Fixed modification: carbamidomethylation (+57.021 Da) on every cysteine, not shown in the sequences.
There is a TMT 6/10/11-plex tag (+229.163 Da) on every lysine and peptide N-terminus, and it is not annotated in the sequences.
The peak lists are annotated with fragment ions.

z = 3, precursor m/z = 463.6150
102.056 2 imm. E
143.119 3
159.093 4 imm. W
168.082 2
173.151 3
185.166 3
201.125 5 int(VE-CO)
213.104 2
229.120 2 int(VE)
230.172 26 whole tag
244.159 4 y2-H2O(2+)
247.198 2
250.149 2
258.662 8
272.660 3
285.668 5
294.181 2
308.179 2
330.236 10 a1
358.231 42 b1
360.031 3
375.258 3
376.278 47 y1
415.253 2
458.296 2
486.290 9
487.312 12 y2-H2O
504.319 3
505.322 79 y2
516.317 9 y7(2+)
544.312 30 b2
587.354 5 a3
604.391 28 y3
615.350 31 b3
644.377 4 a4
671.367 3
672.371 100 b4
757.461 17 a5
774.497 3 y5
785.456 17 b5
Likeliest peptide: QWAGLVEK
Probability: 0.99
PTMs: only the fixed ones
Calculated mass: 1387.8229 Da
Mass error: +0.2 ppm
Cleavages seen: 7 of 7
Protein: Apolipoprotein E (APOE, P02649)
Position in protein: 293-300

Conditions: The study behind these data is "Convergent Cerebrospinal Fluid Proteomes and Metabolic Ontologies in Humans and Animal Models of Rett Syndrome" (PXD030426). Species listed for the study: Homo sapiens and Rattus norvegicus. Digestion enzyme: trypsin. Spectra from Orbitrap Fusion Lumos, fragmentation method HCD.